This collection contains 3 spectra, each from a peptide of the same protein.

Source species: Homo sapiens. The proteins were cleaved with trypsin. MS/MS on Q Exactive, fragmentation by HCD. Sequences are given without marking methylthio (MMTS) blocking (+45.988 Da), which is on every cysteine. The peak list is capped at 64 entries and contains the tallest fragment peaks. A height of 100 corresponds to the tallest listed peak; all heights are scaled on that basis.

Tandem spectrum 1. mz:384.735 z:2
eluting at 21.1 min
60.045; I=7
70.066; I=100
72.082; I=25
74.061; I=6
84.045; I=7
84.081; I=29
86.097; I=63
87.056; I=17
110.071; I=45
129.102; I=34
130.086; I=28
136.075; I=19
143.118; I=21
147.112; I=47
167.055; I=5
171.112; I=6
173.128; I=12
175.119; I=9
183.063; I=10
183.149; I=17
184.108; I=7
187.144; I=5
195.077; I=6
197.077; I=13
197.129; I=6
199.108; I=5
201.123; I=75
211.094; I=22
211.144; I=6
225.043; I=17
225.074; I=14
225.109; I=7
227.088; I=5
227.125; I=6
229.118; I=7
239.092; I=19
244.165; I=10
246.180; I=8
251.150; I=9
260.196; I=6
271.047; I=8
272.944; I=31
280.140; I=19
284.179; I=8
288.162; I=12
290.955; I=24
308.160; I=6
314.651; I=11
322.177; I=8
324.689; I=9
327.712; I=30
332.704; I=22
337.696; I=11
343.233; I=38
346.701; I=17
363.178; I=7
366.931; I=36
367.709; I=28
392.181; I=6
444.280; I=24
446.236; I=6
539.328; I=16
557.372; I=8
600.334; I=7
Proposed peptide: NPITPVK (confident)
Annotation:
* 70.066 = immonium P
* 86.097 = immonium L/I
* 147.112 = y1
* 343.233 = y3
* 129.102 = y1-18
* 327.712 = y6^2
* 84.081 = immonium K-17
* 130.086 = y1-17
* 72.082 = immonium V
* 444.280 = y4
* 87.056 = a1
* 246.180 = y2
* 184.108 = a2
* 195.077 = b2-17
* 308.160 = b3-17
* 74.061 = immonium T

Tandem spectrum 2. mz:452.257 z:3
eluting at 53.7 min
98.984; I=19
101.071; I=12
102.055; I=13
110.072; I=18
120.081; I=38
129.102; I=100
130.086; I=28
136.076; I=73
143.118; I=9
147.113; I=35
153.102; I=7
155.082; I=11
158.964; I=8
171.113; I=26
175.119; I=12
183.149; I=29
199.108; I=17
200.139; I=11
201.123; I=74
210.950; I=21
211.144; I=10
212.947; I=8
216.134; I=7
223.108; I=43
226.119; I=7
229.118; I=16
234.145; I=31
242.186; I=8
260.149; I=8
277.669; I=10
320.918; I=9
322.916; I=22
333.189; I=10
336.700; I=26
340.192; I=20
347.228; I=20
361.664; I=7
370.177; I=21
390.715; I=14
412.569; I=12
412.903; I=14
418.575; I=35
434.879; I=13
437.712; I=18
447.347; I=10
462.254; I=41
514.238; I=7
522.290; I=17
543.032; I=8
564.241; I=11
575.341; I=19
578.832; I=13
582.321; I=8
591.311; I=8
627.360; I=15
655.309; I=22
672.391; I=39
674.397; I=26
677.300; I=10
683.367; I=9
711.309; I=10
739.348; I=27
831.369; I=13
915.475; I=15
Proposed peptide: TPIKNEPIDLSK (confident)
Annotation:
* 129.102 = y1-18
* 462.254 = y4
* 672.391 = y6
* 418.575 = y11^3
* 147.113 = y1
* 234.145 = y2
* 130.086 = y1-17
* 336.700 = y6^2
* 171.113 = a2
* 347.228 = y3
* 575.341 = y5
* 522.290 = y9^2
* 199.108 = b2
* 915.475 = y8
* 627.360 = y11^2
* 390.715 = b7^2
* 578.832 = y10^2
* 102.055 = immonium E
* 277.669 = b5^2
* 683.367 = b6
* 582.321 = internal-PIKNE
* 216.134 = y2-18

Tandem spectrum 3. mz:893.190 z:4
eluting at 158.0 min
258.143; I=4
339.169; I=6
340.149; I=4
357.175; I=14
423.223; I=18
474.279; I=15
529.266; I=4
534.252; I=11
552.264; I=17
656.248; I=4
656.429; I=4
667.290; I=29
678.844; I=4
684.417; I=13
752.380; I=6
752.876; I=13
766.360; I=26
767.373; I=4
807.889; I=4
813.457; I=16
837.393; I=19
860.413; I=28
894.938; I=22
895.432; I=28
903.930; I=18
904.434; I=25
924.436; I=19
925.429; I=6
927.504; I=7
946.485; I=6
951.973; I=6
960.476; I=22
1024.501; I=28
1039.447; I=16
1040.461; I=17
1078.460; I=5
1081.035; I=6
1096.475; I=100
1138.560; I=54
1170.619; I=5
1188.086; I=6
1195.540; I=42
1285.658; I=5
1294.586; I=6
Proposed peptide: GLFRPIENKDDAFTDSLQLDVVGDSAVDEFEK (confident)
Annotation:
* 1096.475 = y10
* 1138.560 = b20^2
* 1195.540 = y11
* 667.290 = y5
* 1024.501 = b18^2
* 895.432 = b16-18^2 isotope
* 860.413 = b15^2
* 766.360 = y6
* 904.434 = b16^2 isotope
* 894.938 = b16-18^2
* 960.476 = b17^2
* 924.436 = y8
* 837.393 = y7
* 903.930 = b16^2
* 423.223 = y3
* 552.264 = y4
* 1039.447 = y9
* 813.457 = b7
* 474.279 = b4
* 357.175 = internal-IEN
* 684.417 = b6
* 534.252 = y4-18
* 927.504 = b8
* 951.973 = b17-17^2
* 1188.086 = b21^2
* 752.380 = b13^2
* 1081.035 = b19^2
* 1170.619 = b10
* 1285.658 = b11
* 1078.460 = y10-18
* 678.844 = b12^2
* 258.143 = y2-18

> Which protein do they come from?
Transcription factor E2F7 (E2F7, Q96AV8).

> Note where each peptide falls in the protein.
TPIKNEPIDLSK (45-56), NPITPVK (65-71), GLFRPIENKDDAFTDSLQLDVVGDSAVDEFEK (106-137).

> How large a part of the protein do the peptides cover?
51 of 911 amino acid residues (6%).